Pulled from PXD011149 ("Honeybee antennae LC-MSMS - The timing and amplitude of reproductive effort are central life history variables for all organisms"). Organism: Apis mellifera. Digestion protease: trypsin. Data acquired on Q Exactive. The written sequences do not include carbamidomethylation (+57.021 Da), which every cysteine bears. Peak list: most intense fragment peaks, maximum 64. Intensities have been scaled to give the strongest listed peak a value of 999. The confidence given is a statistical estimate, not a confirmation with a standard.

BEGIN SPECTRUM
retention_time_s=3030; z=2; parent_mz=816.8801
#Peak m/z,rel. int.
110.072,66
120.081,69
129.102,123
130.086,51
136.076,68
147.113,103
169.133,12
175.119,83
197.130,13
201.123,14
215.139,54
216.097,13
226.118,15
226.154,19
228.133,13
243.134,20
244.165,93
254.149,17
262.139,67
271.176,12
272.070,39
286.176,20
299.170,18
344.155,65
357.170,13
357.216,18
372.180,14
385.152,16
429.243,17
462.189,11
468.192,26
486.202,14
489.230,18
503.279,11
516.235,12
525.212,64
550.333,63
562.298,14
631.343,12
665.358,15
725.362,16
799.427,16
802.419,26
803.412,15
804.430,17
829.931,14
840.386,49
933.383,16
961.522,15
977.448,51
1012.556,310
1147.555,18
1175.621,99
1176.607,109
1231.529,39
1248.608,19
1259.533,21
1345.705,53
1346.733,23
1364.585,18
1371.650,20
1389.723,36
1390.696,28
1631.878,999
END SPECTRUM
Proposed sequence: CQ[-17.0265]ITGLHGCTFIDK
Chance of being right: 0.75
Also possible: something else, probability 0.25
Measured neutral mass: 1631.746 Da
Fragment assignments: 110.072 = imm. H, 120.081 = imm. F, 129.102 = y1-H2O, 130.086 = y1-NH3, 147.113 = y1, 262.139 = y2, 272.070 = b2, 357.216 = y3-H2O, 385.152 = b3, 468.192 = b4-H2O, 486.202 = b4, 489.230 = y8^2, 525.212 = b5-H2O, 840.386 = y7, 977.448 = y8, 1147.555 = y10, 1248.608 = y11